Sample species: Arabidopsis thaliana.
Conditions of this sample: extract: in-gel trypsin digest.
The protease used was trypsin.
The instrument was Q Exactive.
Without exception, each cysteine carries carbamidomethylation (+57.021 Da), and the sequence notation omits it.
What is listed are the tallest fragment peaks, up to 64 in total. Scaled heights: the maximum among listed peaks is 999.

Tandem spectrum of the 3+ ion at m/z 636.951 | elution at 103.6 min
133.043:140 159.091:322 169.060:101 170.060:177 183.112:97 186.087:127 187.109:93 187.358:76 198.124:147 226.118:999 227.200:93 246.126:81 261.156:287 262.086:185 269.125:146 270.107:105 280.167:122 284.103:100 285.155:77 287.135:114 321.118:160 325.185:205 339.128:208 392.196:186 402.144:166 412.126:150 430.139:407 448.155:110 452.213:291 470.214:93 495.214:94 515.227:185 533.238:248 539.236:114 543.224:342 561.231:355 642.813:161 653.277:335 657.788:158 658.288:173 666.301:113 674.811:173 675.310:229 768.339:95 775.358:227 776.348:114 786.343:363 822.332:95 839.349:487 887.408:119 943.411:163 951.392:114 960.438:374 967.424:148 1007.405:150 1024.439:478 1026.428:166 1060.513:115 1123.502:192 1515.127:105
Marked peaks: 261.156 is y2+, 392.196 is y3+, 539.236 is y4+, 653.277 is y5+, 839.349 is y6+, 967.424 is y7+, 1024.439 is y8+, 1123.502 is y9+, 674.811 is y11++, 448.155 is b4+, 561.231 is b5+, 658.288 is b6+, 786.343 is b7+, 775.358 is y6-CH4SO+, 822.332 is y6-NH3+, 960.438 is y8-CH4SO+, 1007.405 is y8-NH3+, 642.813 is y11-CH4SO++, 666.301 is y11-NH3++, 169.060 is b2-H2O+, 270.107 is b3-H2O+, 430.139 is b4-H2O+, 543.224 is b5-H2O+, 768.339 is b7-H2O+, 533.238 is a5+, 186.087 is GQ internal, 198.124 is PQ-CO internal, 226.118 is PQ internal, 262.086 is TC internal, 285.155 is QVG internal, 325.185 is PQV internal, 133.043 is imm C(cam), 159.091 is imm W, 675.310 is y11++ isotope
Interpretation: EGTCLPQVGQWNM[+15.9949]MNK
Assignment confidence: 95%
Competing matches: EGTCLPQVGQWNMM[+15.9949]NK, probability 5%
Too few site-determining ions to place the modification firmly.
Mods: oxidation on M13
Chemical formula: C79H125N23O26S3
Calculated monoisotopic mass: 1907.8328 Da
Share of listed intensity explained: 70%
Backbone bonds with an ion: 11 of 15
Precursor neutral mass: 1907.831 Da
Stretches of unproven order: E1-C4, N15-K16